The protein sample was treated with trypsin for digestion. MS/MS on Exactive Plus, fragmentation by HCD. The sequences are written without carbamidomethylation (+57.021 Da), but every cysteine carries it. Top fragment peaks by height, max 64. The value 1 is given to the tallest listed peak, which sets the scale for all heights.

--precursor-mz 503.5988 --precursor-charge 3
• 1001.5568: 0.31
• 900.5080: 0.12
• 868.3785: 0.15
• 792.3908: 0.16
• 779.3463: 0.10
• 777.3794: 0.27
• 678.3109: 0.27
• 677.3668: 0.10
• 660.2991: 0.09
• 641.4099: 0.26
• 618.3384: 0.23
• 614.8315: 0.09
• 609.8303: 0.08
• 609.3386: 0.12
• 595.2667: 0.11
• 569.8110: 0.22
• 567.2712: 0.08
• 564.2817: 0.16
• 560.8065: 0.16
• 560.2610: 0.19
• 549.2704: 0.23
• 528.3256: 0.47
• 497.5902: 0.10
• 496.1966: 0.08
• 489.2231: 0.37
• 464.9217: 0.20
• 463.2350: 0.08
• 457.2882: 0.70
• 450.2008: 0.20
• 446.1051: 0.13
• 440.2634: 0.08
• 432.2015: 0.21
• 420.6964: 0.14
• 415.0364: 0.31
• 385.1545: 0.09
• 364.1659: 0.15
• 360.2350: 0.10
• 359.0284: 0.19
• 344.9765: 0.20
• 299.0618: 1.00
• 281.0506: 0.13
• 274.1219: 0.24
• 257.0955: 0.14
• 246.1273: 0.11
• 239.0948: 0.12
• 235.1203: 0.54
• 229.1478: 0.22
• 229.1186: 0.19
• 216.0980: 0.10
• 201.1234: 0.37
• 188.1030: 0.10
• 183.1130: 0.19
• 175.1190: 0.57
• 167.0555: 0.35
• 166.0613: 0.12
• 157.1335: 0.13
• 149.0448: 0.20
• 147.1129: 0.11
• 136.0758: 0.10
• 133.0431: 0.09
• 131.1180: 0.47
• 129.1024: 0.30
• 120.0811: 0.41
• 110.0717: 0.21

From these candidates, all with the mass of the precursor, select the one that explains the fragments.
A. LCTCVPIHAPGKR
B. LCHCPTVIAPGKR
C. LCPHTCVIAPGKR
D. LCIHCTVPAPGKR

Pick C, LCPHTCVIAPGKR.

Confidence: near certain
Fragment annotation:
* 175.1190 = y1
* 360.2350 = y3
* 457.2882 = y4
* 229.1478 = y4^2
* 528.3256 = y5
* 641.4099 = y6
* 900.5080 = y8
* 1001.5568 = y9
* 569.8110 = y10^2
* 618.3384 = y11^2
* 274.1219 = b2
* 868.3785 = b7
* 440.2634 = y4-NH3
* 560.8065 = y10-H2O^2
* 609.3386 = y11-H2O^2
* 609.8303 = y11-NH3^2
* 246.1273 = a2
* 497.5902 = precursor-H2O^3
* 496.1966 = internal CPHT
* 595.2667 = internal PHTCV
* 110.0717 = immonium H
* 133.0431 = immonium C(cam)